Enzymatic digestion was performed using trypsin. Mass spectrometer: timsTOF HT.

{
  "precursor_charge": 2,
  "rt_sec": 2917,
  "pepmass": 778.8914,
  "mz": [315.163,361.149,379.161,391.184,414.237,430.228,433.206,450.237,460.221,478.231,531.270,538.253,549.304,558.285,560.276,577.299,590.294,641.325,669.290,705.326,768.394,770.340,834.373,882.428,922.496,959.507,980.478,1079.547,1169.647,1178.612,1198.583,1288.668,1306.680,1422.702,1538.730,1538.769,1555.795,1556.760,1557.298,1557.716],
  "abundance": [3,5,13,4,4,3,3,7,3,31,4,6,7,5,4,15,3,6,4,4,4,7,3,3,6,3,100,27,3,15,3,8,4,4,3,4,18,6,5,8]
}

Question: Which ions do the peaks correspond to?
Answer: [(391.184, "y3"), (538.253, "y4"), (669.290, "y5"), (770.340, "y6"), (980.478, "y8"), (1079.547, "y9"), (1178.612, "y10"), (1306.680, "y11"), (379.161, "b3"), (478.231, "b4"), (577.299, "b5"), (433.206, "y7-H2O++"), (531.270, "y9-H2O++"), (1288.668, "y11-H2O"), (361.149, "b3-H2O"), (460.221, "b4-H2O"), (560.276, "b5-NH3"), (450.237, "a4"), (549.304, "a5"), (1556.760, "prec"), (414.237, "internal SQVV"), (705.326, "internal PLTMFD")]

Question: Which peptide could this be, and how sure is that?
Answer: YSQVVPLTMFDEK
Match confidence: very strong, 99%
Also possible: none close

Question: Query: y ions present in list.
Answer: y3, y4, y5, y6, y8, y9, y10 and y11.

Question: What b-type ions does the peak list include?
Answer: b3, b4 and b5.

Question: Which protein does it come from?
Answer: Fumarate hydratase class I (D1631_04175, A0A3M7TEX2), residues 143 to 155; the same sequence is also encoded elsewhere (other genes: 1).